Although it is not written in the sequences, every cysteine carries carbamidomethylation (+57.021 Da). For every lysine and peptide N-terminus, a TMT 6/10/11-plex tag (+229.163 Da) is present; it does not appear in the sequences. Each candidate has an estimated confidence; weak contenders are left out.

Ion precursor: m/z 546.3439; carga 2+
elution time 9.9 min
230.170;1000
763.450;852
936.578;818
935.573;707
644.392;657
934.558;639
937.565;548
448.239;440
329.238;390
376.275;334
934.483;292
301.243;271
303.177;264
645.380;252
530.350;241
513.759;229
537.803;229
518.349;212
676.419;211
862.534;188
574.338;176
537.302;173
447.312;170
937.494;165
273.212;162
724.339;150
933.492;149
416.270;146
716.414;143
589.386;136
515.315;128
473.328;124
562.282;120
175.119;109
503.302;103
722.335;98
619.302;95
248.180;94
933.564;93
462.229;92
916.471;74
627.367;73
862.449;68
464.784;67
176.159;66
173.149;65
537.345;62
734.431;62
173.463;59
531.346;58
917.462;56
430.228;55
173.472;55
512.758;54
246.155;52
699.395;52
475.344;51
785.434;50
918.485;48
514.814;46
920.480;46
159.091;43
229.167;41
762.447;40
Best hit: TATAAAK (prob. 0.80); else another sequence or form (prob. 0.20)
Precursor neutral mass: 1090.673 Da
Annotation: y1 = 376.275; y2 = 447.312; y3 = 518.349; y4 = 589.386; b3 = 503.302; b4 = 574.338; b5 = 645.380; b6 = 716.414; b5-H2O = 627.367; tag ion = 230.170

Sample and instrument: Organism(s): Thermochaetoides thermophila. Sample details: strain: CGMCC 3.17990; material: mycelium; medium: CCM medium; time: 3 days growth; temperature: 30, 50 and 55 °C mixed in one TMT set; fraction: 13. The sample was digested using trypsin. MS2 spectra: HCD, acquired on Q Exactive Plus.